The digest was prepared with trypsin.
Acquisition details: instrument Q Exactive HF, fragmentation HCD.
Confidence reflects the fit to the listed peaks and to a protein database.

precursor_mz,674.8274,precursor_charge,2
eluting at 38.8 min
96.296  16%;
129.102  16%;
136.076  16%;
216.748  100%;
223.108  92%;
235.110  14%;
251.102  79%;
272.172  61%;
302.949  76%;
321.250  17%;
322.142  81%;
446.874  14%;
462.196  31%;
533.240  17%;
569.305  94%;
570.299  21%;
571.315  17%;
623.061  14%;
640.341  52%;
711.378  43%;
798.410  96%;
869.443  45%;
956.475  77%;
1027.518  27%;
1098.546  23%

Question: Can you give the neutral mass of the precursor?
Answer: Result 1347.640 Da; calc: (m/z − 1.00728) × 2.

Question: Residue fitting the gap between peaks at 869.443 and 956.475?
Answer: The step is 87.032; serine (S) has residue mass 87.032 and matches it.

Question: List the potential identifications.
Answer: SYAASASAAPAEPR
Certainty: confident
Other possibilities: nothing close

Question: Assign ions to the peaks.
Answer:
y2+ 272.172
y5+ 569.305
y6+ 640.341
y7+ 711.378
y8+ 798.410
y9+ 869.443
y10+ 956.475
y11+ 1027.518
y12+ 1098.546
b2+ 251.102
b3+ 322.142
b5-H2O+ 462.196
b6-H2O+ 533.240
a2+ 223.108
int. YA 235.110
immonium Y 136.076

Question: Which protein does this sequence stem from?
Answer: Homeobox protein Hox-A5 (HOXA5, P20719), residues 72 to 85.

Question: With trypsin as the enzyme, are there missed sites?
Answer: Zero missed sites.

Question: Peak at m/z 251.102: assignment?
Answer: m/z 251.102 = b2+; the first 2 residues (SY), charge 1+.

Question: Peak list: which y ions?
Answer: y2, y5, y6, y7, y8, y9, y10, y11 and y12.